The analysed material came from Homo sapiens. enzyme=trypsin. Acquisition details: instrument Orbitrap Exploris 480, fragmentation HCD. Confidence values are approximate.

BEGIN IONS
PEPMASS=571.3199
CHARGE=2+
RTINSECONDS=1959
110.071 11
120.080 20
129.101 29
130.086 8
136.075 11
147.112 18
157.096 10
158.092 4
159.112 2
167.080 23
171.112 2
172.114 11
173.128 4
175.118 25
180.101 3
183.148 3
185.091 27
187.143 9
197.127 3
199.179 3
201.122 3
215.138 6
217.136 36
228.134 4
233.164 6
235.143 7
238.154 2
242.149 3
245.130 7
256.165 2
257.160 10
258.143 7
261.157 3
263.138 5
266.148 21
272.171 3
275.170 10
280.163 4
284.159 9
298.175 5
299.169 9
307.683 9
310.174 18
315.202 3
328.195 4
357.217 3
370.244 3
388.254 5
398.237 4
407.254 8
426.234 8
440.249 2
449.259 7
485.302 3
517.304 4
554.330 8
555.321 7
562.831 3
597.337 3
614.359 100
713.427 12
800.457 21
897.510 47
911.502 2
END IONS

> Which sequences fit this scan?
MLPSVPATAVR
Assignment confidence: 99%

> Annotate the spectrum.
157.096 is internal-PS-CO | 158.092 is y1-NH3 | 167.080 is internal-PS-H2O | 171.112 is internal-AV | 175.118 is y1 | 185.091 is internal-PS | 197.127 is internal-VP | 217.136 is a2 | 245.130 is b2 | 257.160 is y2-NH3 | 266.148 is internal-PSV-H2O | 280.163 is internal-LPS-H2O | 284.159 is internal-PSV | 298.175 is internal-LPS | 299.169 is y6-NH3++ | 307.683 is y6++ | 328.195 is y3-NH3 | 357.217 is y7++ | 440.249 is y9-H2O++ | 449.259 is y9++ | 517.304 is y5 | 597.337 is y6-NH3 | 614.359 is y6 | 713.427 is y7 | 800.457 is y8 | 897.510 is y9

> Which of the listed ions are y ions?
y1, y5, y6, y7, y8 and y9.